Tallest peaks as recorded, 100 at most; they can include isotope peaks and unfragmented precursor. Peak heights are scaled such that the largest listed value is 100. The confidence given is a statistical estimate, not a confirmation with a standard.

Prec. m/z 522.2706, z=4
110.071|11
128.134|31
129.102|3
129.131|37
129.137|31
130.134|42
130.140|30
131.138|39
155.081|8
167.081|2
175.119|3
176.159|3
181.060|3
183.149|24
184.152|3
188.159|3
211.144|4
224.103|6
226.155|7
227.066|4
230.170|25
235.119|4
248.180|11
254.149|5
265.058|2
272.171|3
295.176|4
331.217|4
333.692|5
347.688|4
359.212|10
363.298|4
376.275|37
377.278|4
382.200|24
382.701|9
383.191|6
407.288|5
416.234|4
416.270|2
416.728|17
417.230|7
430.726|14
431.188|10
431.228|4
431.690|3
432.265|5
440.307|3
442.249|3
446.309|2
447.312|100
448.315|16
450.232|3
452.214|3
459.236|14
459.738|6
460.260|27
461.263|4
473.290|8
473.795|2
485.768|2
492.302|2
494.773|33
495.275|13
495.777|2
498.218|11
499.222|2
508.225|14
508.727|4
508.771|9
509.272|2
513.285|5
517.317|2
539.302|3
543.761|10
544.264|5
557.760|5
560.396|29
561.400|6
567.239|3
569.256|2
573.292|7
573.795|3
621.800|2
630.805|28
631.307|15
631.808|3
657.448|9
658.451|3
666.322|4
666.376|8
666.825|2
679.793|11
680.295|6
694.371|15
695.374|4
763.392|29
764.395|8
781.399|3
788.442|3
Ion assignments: y2 = 447.312, tag reporter = 130.134, tag reporter = 131.138, tag reporter = 129.131, y1 = 376.275, tag reporter = 129.137, tag reporter = 128.134, tag reporter = 130.140, b5-H3PO4 = 763.392, y3 = 560.396, b10-H3PO4 2+ = 630.805, b2 = 460.260, cleaved tag = 230.170, internal PI-CO = 183.149, b5-H3PO4 2+ = 382.200, y2 iso1 = 448.315, b10-H3PO4 2+ iso1 = 631.307, b4 = 694.371, b6-H3PO4 2+ = 430.726, b7-H3PO4 2+ = 459.236, b7 2+ = 508.225, internal PGVED = 498.218, immonium H = 110.071, b10 2+ = 679.793, b1 = 359.212, b5 2+ = 431.188, y4 = 657.448, b8-H3PO4 2+ = 508.771, b5-H3PO4 2+ iso1 = 382.701, b5-H3PO4 iso1 = 764.395, internal PG = 155.081, a4 = 666.376, b9-H3PO4 2+ = 573.292, b7-H3PO4 2+ iso1 = 459.738, y3 iso1 = 561.400, y12 4+ = 383.191, b10 2+ iso1 = 680.295, a2 = 432.265, internal PGV = 254.149, b8 2+ = 557.760, internal PH = 235.119, b4 2+ = 347.688, a1 = 331.217, y1 iso1 = 377.278, internal PI = 211.144, b6-H3PO4 2+ iso1 = 431.228, b7 2+ iso1 = 508.727, b11-H3PO4 2+ = 666.322, b4 iso1 = 695.374, b2 iso1 = 461.263, b2-H2O = 442.249, y4 iso1 = 658.451, internal PI-CO iso1 = 184.152, b9-H3PO4 2+ iso1 = 573.795, b10-H3PO4 2+ iso2 = 631.808, b3-H2O = 539.302, b5 2+ iso1 = 431.690, internal PGVEDA = 569.256, b11-H3PO4 2+ iso1 = 666.825, internal PGVED iso1 = 499.222, internal S(ph)P = 265.058, b8-H3PO4 2+ iso1 = 509.272
Interpretation: (tmt)-ETPHS(ph)PGVEDAPIAK(tmt) (firm, 99%)
Molecular formula: C83[13C]8H147N20[15N]2O31P | Share of listed intensity explained: 80% | Backbone bonds with an ion: 12 of 14 | Protein: LIM domain and actin-binding protein 1 (LIMA1, Q9UHB6) | Stretches of unproven order: P6-G7, E9-D10

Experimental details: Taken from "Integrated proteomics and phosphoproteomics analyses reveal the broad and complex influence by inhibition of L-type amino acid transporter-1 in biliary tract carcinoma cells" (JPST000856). The sample analysed here came from Homo sapiens. Sample details: strain: KKU-100; material: biliary tract cancer cells; extract: IMAC phosphopeptide enrichment. Proteolytic enzyme: trypsin. The spectra were recorded on Q Exactive.